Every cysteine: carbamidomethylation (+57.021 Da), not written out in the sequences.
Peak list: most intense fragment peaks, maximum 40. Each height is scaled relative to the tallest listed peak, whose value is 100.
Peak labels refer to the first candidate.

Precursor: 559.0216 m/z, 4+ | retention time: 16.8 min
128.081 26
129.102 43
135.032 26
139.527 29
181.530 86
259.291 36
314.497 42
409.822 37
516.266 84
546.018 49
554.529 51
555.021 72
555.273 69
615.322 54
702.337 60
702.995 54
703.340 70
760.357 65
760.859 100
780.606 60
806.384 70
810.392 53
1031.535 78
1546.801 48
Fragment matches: y10^2 at 516.266; parent-H2O^4 at 554.529; b5 at 615.322; y20^3 at 702.337; y15^2 at 760.357; y15^2+i at 760.859; y8 at 806.384; y10 at 1031.535
Potential peptides:
* KDENKVDGMNAPKGQTGNSSR, 90%
Calculated monoisotopic mass: 2232.0553 Da
Error: +0.9 ppm
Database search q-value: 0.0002
Taxon: Homo sapiens

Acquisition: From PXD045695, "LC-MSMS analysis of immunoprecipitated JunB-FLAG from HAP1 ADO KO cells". Species of origin: Homo sapiens. Flag-Trap immunoprecipitation of JUNB-FLAG, on-bead reduction (DTT), alkylation (chloroacetamide), overnight Arg-C digestion, C18 desalting; nanoLC (Ultimate 3000, EASY-spray) coupled to Orbitrap Eclipse, label-free DDA. Sample details: strain: HAP1; material: cells; genotype: ADO knockout, transfected with JUNB-FLAG plasmid; health: chronic myelogenous leukemia derived cell line; treatment: non-targeting control siRNA; dose: 25 nM siRNA; medium: IMDM; extract: JUNB-FLAG immunoprecipitation (Flag-Trap), Arg-C digest. Run on Orbitrap Eclipse, fragmented with HCD.